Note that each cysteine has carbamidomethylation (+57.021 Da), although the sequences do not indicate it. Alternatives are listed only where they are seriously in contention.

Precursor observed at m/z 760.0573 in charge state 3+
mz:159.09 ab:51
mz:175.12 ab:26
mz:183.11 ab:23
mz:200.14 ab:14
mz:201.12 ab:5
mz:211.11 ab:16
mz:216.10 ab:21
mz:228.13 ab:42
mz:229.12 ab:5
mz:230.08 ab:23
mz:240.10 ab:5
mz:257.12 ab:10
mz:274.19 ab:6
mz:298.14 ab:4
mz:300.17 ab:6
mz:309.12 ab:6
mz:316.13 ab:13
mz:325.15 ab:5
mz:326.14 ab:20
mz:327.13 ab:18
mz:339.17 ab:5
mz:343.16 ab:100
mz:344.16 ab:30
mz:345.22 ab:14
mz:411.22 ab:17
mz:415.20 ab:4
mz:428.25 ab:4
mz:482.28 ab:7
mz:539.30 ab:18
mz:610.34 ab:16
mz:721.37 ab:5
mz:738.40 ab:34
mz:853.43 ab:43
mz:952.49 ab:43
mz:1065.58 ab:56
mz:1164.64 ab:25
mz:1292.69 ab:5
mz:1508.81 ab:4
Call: LNDLWESQQVLVDQAGHAVR, 99%
PTMs: none
Precursor mass error: -0.1 ppm
Explained intensity: 83%
Bonds covered: 14 of 19
Neutral mass: 2277.150 Da
Stretches of unproven order: L1-N2, L4-Q8
Peak annotations: {"343.16": "b3", "1065.58": "y10", "159.09": "imm. W", "952.49": "y9", "853.43": "y8", "228.13": "b2", "738.40": "y7", "175.12": "y1", "1164.64": "y11", "230.08": "internal ND", "216.10": "internal SQ", "326.14": "b3-NH3", "539.30": "y5", "610.34": "y6", "211.11": "b2-NH3", "200.14": "a2", "345.22": "y3", "316.13": "internal WE", "482.28": "y4", "300.17": "internal LW", "274.19": "y2", "721.37": "y7-NH3", "201.12": "internal DL-CO", "229.12": "internal DL", "1292.69": "y12", "325.15": "b3-H2O", "415.20": "internal DLW"}

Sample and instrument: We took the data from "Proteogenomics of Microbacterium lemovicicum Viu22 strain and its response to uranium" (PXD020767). Sampled organism(s): Microbacterium sp. LEw-1055. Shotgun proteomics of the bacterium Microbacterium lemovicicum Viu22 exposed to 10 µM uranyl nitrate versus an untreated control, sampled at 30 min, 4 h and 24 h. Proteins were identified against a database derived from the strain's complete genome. Recorded for this sample: strain: Viu22. The proteins had been digested by trypsin. Instrument: Q Exactive HF.